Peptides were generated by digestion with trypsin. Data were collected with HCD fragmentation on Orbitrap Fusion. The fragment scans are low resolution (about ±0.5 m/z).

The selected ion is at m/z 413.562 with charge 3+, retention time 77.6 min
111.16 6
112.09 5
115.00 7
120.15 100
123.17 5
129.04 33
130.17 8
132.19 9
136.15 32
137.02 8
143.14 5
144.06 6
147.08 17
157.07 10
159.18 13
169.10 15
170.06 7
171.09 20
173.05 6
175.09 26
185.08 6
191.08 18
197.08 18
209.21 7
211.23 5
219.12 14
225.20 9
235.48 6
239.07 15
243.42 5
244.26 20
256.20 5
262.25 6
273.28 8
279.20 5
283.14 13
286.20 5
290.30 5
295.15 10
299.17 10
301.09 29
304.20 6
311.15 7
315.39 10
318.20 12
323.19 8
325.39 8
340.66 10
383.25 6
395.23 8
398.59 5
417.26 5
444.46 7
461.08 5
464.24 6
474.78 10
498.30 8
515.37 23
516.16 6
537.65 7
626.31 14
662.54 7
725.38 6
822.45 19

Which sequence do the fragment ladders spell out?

The precursor has m/z 413.562 and charge 3+, which gives a neutral mass of 1237.664 Da.

Series: y; read from: C-terminus; start: water plus a proton (19.018):
y1 175.09: +156.07 = R
y3 498.30: +323.21 = perhaps C(+57.02) + Y, or H + W (order unknown)
y4 626.31: +128.01 = K/Q
y5 725.38: +99.07 = V
y6 822.45: +97.07 = P
From the end of the y ladder to the whole peptide (MH+): 416.22 = a gap (residues unknown)

b series from the N-terminal end, starting value H+ (1.007):
b2 219.12: +218.11 = perhaps A + F, or A + M(+15.99), or M + S (order unknown)
b3 318.20: +99.08 = V
b4 417.26: +99.06 = V

What the steps support is [gap 218.11]VVPV(K/Q)[gap 323.21]R; they leave the rest open.

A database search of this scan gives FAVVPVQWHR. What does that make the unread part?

FA accounts for the 218.11 gap (calc. 218.106).
WH accounts for the 323.21 gap (calc. 323.138).
Its calculated mass is 1237.672 Da, and the precursor gives 1237.664.

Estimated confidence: very strong
Fragment assignments: F immonium (120.15), y1-H2O or y2(2+) (157.07), W immonium (159.18), y1 (175.09), a2 (191.08), b2 (219.12), y2-NH3 (295.15), b3 (318.20), b4 (417.26), b8(2+) (464.24), y3 (498.30), y4 (626.31), y5 (725.38), y6 (822.45)